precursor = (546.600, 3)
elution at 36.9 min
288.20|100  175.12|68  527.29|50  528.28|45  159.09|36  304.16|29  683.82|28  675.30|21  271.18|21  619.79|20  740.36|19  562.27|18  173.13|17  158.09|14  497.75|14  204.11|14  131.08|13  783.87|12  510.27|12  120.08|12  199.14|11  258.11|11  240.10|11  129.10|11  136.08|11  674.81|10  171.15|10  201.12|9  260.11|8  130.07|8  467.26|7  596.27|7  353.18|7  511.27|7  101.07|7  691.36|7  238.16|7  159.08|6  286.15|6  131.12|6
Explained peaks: 175.12: y1, 304.16: y2, 596.27: y4, 497.75: y7^2, 562.27: y8^2, 619.79: y9^2, 683.82: y10^2, 740.36: y11^2, 783.87: y12^2, 159.08: b2, 158.09: y1-NH3, 286.15: y2-H2O, 674.81: y10-H2O^2, 675.30: y10-NH3^2, 131.08: a2, 173.13: int. SL-CO, 201.12: int. SL, 101.07: imm Q, 136.08: imm Y
Possible sequences: {"ASLQDELREYEER": "confident, 99%"}
Molecular formula: C68H108N20O27
Calculated monoisotopic mass: 1636.7693 Da
Backbone bonds with an ion: 9 of 12
Protein's organism: Homo sapiens
Observed mass: 1636.778 Da

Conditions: Organism: Homo sapiens. Recorded for this sample: material: ejaculated spermatozoa. Protease for the digest: trypsin. Fragmentation = HCD.